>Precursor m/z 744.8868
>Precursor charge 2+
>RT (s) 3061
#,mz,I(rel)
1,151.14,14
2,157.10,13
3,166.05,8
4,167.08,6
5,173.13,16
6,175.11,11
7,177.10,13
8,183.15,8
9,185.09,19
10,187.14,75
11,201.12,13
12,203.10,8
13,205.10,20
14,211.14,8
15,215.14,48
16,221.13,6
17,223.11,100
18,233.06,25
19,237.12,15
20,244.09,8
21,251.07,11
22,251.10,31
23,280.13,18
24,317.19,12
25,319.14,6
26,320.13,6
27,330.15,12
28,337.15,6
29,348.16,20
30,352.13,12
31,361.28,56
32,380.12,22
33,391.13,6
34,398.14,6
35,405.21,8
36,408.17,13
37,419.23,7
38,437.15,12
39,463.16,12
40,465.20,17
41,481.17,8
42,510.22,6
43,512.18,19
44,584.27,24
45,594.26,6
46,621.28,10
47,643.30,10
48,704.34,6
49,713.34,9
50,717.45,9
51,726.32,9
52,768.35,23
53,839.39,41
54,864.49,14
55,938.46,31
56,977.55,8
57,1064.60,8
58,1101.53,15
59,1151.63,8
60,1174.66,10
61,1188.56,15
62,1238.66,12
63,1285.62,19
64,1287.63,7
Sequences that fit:
- SYSSSLM(+15.99)DQIPIK(+4.03): almost certain
Modifications: oxidation on M7 and a SILAC label on K13 | Chemical formula: C64H101[2H]4N15O23S | Theoretical neutral mass: 1487.7480 Da | Share of listed intensity explained: 26% | Bonds covered: 7 of 12 | Protein match: Integrator complex subunit 2 (INTS2, Q9H0H0) | Precursor neutral mass: 1487.759 Da | Order not shown by the fragments: S1-Y2, S5-L6, D8-I10, P11-I12
Ion assignments: y1 at 151.14, a2 at 223.11, b2 at 251.10, b3-H2O at 320.13, y3 at 361.28, int(M(+15.99)DQ) at 391.13, y6 at 717.45, y7 at 864.49, y9 at 1064.60, y10 at 1151.63, y11-CH4SO at 1174.66, y11 at 1238.66

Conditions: Sample species: Homo sapiens. SILAC HAP1 lysates (RIPA, 500 mM NaCl, sonication) pooled 1:1:1, acetone precipitated, trypsin digested; diGly antibody or TiO2 enrichment, SCX fractionation, StageTips; nanoLC C18 55 cm, DDA top15 HCD on Orbitrap. Sample details: strain: HAP1; material: cells; dose: 5 µM; time: 4 hours; extract: diGly (ubiquitin remnant) peptide enrichment. enzyme=trypsin. Instrument: Q Exactive Plus, HCD.